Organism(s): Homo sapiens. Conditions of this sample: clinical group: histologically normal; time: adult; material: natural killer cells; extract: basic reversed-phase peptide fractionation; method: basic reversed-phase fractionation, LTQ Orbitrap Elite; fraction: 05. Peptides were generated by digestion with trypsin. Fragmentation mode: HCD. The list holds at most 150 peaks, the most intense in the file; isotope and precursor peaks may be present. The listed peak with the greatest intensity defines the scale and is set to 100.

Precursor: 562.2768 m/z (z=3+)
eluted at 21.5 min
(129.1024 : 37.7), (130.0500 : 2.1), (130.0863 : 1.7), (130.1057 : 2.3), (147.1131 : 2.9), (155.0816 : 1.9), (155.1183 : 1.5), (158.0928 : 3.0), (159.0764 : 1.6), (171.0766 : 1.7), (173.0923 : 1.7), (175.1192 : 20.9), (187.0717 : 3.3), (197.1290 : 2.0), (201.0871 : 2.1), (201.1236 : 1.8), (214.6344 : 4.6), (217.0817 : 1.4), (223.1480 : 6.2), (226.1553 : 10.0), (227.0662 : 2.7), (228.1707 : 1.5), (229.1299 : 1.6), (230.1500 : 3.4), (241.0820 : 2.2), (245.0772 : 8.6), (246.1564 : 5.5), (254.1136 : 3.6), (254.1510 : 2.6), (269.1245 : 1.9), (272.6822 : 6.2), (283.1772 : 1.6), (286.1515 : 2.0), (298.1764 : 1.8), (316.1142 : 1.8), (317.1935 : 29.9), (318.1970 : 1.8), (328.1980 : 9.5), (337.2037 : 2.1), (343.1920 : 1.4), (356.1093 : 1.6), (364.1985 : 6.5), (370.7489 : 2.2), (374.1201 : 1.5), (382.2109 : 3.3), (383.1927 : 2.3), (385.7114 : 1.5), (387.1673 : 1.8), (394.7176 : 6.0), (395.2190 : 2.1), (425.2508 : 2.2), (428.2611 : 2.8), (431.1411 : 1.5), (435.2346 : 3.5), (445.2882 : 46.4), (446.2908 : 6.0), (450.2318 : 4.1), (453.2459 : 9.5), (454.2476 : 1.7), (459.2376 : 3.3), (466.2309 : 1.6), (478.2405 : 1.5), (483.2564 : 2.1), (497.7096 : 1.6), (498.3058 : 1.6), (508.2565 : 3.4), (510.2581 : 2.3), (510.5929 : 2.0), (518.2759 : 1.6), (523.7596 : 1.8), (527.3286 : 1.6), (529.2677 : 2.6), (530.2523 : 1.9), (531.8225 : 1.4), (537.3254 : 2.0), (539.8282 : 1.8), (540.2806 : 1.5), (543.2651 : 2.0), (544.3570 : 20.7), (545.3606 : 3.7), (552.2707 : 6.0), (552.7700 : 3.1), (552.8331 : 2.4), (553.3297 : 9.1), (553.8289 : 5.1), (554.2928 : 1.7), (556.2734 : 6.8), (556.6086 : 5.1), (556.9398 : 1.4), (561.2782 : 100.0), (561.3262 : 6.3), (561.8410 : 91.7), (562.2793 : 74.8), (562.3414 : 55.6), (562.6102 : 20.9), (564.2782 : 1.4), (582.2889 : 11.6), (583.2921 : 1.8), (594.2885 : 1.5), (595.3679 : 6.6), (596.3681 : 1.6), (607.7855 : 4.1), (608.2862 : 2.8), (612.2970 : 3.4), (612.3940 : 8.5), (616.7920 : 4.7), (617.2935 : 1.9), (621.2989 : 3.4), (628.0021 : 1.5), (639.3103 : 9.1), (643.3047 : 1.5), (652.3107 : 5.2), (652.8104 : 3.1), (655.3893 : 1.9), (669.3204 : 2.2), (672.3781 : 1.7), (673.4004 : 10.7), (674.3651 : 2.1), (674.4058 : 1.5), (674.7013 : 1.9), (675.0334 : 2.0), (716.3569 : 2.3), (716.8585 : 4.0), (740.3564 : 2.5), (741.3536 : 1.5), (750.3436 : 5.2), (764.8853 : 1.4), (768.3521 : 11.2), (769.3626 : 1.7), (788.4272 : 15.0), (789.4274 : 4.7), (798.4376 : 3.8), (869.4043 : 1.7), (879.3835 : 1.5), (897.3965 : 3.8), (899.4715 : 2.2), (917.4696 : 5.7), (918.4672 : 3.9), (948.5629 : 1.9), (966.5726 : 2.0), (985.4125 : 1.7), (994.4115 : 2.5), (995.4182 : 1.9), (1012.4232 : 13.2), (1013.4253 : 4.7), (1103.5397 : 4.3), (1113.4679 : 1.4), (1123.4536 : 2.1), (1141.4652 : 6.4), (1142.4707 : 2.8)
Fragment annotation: 175.1192 (y1), 246.1564 (y2), 317.1935 (y3), 445.2882 (y4), 223.1480 (y4++), 544.3570 (y5), 272.6822 (y5++), 673.4004 (y6), 337.2037 (y6++), 788.4272 (y7), 394.7176 (y7++), 917.4696 (y8), 459.2376 (y8++), 523.7596 (y9++), 1103.5397 (y10), 552.2707 (y10++), 171.0766 (b2), 582.2889 (b6), 639.3103 (b7), 768.3521 (b8), 897.3965 (b9), 1012.4232 (b10), 1141.4652 (b11), 158.0928 (y1-NH3), 229.1299 (y2-NH3), 428.2611 (y4-NH3), 214.6344 (y4-NH3++), 527.3286 (y5-NH3), 655.3893 (y6-H2O), 328.1980 (y6-H2O++), 385.7114 (y7-H2O++), 543.2651 (y10-H2O++), 450.2318 (b5-NH3), 564.2782 (b6-H2O), 621.2989 (b7-H2O), 750.3436 (b8-H2O), 879.3835 (b9-H2O), 994.4115 (b10-H2O), 497.7096 (b10-H2O++), 1123.4536 (b11-H2O), 554.2928 (a6), 740.3564 (a8), 869.4043 (a9), 1113.4679 (a11), 556.2734 (precursor-H2O+++), 562.2793 (precursor+++), 155.0816 (internal GP), 159.0764 (internal AD-CO), 187.0717 (internal AD), 217.0817 (internal ED-CO), 226.1553 (internal PK), 227.0662 (internal ED-H2O), 228.1707 (internal VK), 245.0772 (internal ED), 283.1772 (internal GPK), 316.1142 (internal GEE), 356.1093 (internal EED-H2O), 374.1201 (internal EED), 431.1411 (internal DGEE), 318.1970 (y3 M+1), 395.2190 (y7++ M+1), 446.2908 (y4 M+1), 545.3606 (y5 M+1), 552.7700 (y10++ M+1), 556.6086 (precursor-H2O+++ M+1), 556.9398 (precursor-H2O+++ M+2), 562.6102 (precursor+++ M+1), 583.2921 (b6 M+1), 674.4058 (y6 M+1), 741.3536 (a8 M+1), 769.3626 (b8 M+1), 789.4274 (y7 M+1), 918.4672 (y8 M+1), 995.4182 (b10-H2O M+1), 1013.4253 (b10 M+1), 1142.4707 (b11 M+1)
Candidate: (ac)-AGPKADGEEDEVKAAR
Match confidence: high, 99%
Modified residues: acetylation on the N-terminus; Elemental formula: C69H113N21O28; Precursor error: +1.3 ppm; Share of listed intensity explained: 51%; Backbone bonds with an ion: 11 of 15; Observed mass: 1683.809 Da; Order not shown by the fragments: A1-G2, P3-D6